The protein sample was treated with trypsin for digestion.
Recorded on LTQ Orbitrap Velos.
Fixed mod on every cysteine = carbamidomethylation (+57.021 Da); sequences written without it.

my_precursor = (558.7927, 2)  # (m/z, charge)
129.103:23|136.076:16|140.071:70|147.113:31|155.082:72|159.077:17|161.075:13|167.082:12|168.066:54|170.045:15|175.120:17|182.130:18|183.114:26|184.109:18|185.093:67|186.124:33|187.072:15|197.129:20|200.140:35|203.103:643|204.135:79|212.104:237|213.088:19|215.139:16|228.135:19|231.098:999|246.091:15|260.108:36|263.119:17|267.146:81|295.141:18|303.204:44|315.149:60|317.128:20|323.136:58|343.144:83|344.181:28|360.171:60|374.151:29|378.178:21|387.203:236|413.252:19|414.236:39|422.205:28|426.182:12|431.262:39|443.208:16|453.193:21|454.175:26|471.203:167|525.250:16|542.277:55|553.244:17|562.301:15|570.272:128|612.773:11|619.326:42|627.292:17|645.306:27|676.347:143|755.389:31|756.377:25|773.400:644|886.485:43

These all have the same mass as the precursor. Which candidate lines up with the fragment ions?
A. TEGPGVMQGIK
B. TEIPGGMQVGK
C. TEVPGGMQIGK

B, i.e. TEIPGGMQVGK. Looking at matched b and y ions, we get 3 for A, 12 for B and 4 for C.

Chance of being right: 99%
Fragment ions: 147.113: y1 +K; 204.135: y2 +G; 303.204: y3 +V; 431.262: y4 +Q; 562.301: y5 +M; 619.326: y6 +G; 676.347: y7 +G; 773.400: y8 +P; 387.203: y8^2+; 886.485: y9 +I; 231.098: b2 +TE; 344.181: b3 +I; 129.103: y1-18; 186.124: y2-18; 413.252: y4-18; 414.236: y4-17; 756.377: y8-17; 213.088: b2-18; 203.103: a2; 155.082: PG internal; 200.140: QV-28 internal; 212.104: PGG internal; 228.135: QV internal; 246.091: GGM internal; 260.108: MQ internal; 317.128: GMQ internal; 343.144: PGGM internal; 374.151: GGMQ internal; 471.203: PGGMQ internal; 570.272: PGGMQV internal